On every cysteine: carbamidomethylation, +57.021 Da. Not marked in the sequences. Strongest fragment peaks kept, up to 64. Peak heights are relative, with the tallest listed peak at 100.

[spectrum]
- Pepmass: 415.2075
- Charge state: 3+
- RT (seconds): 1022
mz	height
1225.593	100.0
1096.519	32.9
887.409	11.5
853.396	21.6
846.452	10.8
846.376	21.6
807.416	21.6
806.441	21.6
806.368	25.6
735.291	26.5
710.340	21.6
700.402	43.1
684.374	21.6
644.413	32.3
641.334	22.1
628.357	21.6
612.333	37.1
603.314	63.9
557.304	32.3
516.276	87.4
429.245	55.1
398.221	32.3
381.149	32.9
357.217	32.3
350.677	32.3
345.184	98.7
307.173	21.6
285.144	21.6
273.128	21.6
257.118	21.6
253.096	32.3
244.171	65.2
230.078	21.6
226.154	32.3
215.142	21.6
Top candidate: FIHDQSSANPK
Reliability: near certain, 99%
Runners-up: n/a
Precursor mass error: +1.1 ppm
Intensity explained: 28%
Ions assigned: 226.154 [y2-H2O], 381.149 [int. HDQ], 398.221 [b3], 429.245 [y4], 516.276 [y5], 603.314 [y6], 1096.519 [y10]

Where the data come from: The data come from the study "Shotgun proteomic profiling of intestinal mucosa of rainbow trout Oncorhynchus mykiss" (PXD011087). Sample source (organism): Oncorhynchus mykiss. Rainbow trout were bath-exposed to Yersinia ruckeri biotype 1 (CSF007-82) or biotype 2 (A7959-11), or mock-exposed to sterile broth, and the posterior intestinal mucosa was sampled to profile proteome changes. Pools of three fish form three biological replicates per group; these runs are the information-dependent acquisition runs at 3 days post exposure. Recorded for this sample: material: posterior intestinal mucosa; treatment: Yersinia ruckeri biotype 1 (CSF007-82) bath exposure; time: 3 days post exposure; extract: FASP tryptic digest. The digest was prepared with trypsin. Spectra from TripleTOF 5600.